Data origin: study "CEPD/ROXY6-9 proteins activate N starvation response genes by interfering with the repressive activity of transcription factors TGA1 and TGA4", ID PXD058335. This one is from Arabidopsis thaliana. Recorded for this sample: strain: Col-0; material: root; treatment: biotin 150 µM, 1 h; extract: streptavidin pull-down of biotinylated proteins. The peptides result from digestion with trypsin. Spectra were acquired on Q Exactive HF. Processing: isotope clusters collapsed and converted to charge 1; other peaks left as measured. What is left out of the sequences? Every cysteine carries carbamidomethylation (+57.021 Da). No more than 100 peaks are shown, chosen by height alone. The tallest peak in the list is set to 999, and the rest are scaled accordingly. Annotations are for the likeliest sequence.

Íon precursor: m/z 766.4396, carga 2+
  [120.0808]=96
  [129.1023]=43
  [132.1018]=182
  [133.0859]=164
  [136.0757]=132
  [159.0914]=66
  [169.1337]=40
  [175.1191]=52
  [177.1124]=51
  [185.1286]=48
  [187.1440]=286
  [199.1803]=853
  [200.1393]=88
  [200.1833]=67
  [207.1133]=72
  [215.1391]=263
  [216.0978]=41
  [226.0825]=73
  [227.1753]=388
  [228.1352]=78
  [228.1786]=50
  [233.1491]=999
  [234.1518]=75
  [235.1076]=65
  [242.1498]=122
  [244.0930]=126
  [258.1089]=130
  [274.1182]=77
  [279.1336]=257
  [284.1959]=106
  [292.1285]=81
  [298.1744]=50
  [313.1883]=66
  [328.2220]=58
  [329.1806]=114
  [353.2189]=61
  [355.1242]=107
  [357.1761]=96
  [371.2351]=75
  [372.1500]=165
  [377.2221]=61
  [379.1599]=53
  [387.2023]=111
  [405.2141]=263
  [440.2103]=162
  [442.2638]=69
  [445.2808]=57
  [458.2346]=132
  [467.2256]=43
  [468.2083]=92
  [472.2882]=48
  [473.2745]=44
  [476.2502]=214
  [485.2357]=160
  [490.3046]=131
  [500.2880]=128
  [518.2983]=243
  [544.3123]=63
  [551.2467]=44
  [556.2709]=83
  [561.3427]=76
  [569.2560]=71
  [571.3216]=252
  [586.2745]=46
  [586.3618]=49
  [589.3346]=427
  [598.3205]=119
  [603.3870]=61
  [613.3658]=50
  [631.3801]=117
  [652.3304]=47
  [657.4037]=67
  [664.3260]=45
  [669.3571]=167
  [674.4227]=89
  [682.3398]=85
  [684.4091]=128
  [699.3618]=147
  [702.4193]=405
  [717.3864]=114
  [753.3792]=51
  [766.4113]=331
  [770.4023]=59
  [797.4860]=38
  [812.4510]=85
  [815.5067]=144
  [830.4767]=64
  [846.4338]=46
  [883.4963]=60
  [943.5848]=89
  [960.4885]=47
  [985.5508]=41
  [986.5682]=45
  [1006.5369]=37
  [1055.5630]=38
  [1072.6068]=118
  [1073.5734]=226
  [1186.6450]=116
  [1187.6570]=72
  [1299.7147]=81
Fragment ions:
132.1018,y1
233.1491,y2
717.3864,y6
227.1753,b2
284.1959,b3
371.2351,b4
518.2983,b5
631.3801,b6
702.4193,b7
815.5067,b8
1072.6068,b10
1186.6450,b11
1299.7147,b12
215.1391,y2-H2O
328.2220,y3-H2O
442.2638,y4-H2O
699.3618,y6-H2O
812.4510,y7-H2O
883.4963,y8-H2O
353.2189,b4-H2O
500.2880,b5-H2O
613.3658,b6-H2O
684.4091,b7-H2O
797.4860,b8-H2O
1055.5630,b10-NH3
199.1803,a2
490.3046,a5
603.3870,a6
674.4227,a7
185.1286,internal LA
200.1393,internal NL-CO
207.1133,internal SF-CO
216.0978,internal EN-CO
226.0825,internal EN-H2O
228.1352,internal NL
235.1076,internal SF
242.1498,internal LQ
244.0930,internal EN
258.1089,internal QE
274.1182,internal GSF-H2O
292.1285,internal GSF
313.1883,internal ALQ
329.1806,internal NLT
357.1761,internal ENL
372.1500,internal QEN
405.2141,internal IGSF
445.2808,internal FLAL
485.2357,internal LQEN
120.0808,imm(F)
200.1833,a2+i
228.1786,b2+i
234.1518,y2+i
1187.6570,b11+i
Best candidate: IIGSFLALQENLTI, probability 99%
Modifications: none | Calculated monoisotopic mass: 1530.8657 Da | Intensity explained: 61% | Bond coverage: 11 of 13 | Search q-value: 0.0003 | Precursor neutral mass: 1530.865 Da | Residues the ladder does not order: Q9-E10